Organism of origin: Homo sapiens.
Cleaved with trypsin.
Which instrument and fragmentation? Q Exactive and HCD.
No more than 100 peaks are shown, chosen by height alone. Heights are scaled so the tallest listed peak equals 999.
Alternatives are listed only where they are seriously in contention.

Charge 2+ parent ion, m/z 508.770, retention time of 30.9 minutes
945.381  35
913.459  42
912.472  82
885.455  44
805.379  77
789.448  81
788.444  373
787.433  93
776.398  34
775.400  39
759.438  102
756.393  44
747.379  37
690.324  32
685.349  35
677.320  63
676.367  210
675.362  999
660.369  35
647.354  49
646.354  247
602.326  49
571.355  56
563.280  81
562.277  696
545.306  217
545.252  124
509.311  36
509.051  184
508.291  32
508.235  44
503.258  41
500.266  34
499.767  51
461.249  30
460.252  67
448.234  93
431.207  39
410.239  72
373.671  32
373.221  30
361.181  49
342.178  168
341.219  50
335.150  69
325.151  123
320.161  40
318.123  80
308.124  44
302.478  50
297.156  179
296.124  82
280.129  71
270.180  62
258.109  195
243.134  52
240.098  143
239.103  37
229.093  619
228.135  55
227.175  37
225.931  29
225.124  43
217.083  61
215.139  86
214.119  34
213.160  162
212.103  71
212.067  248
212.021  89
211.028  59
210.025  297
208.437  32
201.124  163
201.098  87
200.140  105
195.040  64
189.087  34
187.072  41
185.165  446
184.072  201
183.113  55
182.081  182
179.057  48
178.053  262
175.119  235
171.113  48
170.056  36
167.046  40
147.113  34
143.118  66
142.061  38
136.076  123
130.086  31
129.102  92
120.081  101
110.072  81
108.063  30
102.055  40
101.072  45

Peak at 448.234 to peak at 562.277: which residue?
The separation is 114.043, consistent with asparagine (N) at residue mass 114.043.

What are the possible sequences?
NNIINLC(+57.02)R (0.99)

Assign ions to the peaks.
175.119 = y1, 335.150 = y2, 448.234 = y3, 562.277 = y4, 675.362 = y5, 788.444 = y6, 229.093 = b2, 342.178 = b3, 318.123 = y2-NH3, 431.207 = y3-NH3, 545.252 = y4-NH3, 885.455 = y7-NH3, 212.067 = b2-NH3, 325.151 = b3-NH3, 201.098 = a2, 499.767 = precursor-H2O^2+, 341.219 = int. NII, 500.266 = precursor-H2O^2+ isotope, 563.280 = y4 isotope, 676.367 = y5 isotope, 789.448 = y6 isotope